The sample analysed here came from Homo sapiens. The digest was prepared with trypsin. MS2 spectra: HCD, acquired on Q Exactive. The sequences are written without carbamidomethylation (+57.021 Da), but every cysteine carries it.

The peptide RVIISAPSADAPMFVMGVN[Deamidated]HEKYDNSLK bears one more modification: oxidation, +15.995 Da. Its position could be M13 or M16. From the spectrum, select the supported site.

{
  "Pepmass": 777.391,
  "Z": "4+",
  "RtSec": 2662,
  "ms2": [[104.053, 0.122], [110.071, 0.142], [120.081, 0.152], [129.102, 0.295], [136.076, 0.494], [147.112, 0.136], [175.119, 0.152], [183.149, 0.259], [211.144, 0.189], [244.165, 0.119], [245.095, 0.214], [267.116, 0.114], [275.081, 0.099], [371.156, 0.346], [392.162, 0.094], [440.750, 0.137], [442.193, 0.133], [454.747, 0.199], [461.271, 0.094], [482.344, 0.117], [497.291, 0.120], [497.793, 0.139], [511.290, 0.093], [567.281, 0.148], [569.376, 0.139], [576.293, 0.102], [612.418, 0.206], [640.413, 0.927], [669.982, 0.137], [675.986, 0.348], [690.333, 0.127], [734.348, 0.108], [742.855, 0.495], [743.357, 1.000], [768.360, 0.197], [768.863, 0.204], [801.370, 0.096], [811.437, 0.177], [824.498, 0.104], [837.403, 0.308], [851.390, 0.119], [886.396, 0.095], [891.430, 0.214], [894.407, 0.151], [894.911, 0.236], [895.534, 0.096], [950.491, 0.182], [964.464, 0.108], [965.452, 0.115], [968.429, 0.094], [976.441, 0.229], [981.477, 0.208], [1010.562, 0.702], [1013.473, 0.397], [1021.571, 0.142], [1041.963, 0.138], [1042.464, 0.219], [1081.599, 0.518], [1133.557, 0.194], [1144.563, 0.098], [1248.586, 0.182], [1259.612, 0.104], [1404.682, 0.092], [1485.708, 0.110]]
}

When tested against y13^2+ at 768.360 and y15^2+ at 891.430, the placement at M13 holds and the placement at M16 does not. Result: site M13, RVIISAPSADAPM[Oxidation]FVMGVN[Deamidated]HEKYDNSLK.

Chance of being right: 0.90
Alternative assignments: RVIISAPSADAP[Oxidation]MFVMGVN[Deamidated]HEKYDNSLK, probability 0.05
Fragment assignments for the first candidate: 147.112 y1; 461.271 y4; 576.293 y5; 1133.557 y9; 567.281 y9^2+; 1248.586 y10; 1404.682 y12; 768.360 y13^2+; 891.430 y15^2+; 1013.473 y17^2+; 675.986 y17^3+; 482.344 b4; 569.376 b5; 640.413 b6; 824.498 b8; 895.534 b9; 1010.562 b10; 1081.599 b11; 129.102 y1-H2O; 981.477 y17-CH4SO^2+; 120.081 b2-NH3^2+; 612.418 a6; 245.095 internal PM[Oxidation]; 371.156 internal PSAD; 392.162 internal PM[Oxidation]F; 442.193 internal PSADA; 104.053 imm(M); 110.071 imm(H); 136.076 imm(Y); 768.863 y13^2+ isotope